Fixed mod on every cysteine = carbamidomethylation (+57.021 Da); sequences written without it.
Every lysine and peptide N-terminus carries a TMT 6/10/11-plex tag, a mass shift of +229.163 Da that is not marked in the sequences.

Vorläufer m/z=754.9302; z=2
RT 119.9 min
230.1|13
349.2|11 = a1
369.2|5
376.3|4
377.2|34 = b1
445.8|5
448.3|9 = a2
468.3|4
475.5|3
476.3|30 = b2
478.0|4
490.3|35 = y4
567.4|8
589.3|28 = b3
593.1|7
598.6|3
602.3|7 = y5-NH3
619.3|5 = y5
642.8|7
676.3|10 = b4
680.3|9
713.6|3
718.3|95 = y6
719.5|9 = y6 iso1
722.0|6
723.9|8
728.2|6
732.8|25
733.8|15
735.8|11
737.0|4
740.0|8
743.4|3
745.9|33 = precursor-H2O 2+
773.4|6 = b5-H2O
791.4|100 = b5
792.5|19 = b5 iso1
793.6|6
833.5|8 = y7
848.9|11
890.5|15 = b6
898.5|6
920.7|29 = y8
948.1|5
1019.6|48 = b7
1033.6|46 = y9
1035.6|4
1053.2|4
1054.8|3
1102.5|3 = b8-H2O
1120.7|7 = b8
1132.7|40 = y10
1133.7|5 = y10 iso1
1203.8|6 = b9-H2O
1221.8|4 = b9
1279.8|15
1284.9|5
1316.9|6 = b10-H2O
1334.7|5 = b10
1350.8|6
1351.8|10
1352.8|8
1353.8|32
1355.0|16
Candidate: FVLSDVETTLR (99%)
Calculated monoisotopic mass: 1507.8449 Da; Error: +0.6 ppm; Intensity explained: 69%; Bond coverage: 10 of 10; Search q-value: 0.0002; Source protein: Structural maintenance of chromosomes protein (PAPYR_1950, A0ABQ8UV10); Species: Paratrimastix pyriformis

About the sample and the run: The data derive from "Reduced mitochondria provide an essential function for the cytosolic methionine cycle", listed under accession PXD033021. Sample origin: Paratrimastix pyriformis. Recorded for this sample: material: cells; tmt channels: differential centrifugation subcellular fractions (LOPIT). The enzyme used for digestion was trypsin. Fragmentation: CID; instrument: Orbitrap Fusion. The fragment scans are low resolution (about ±0.5 m/z).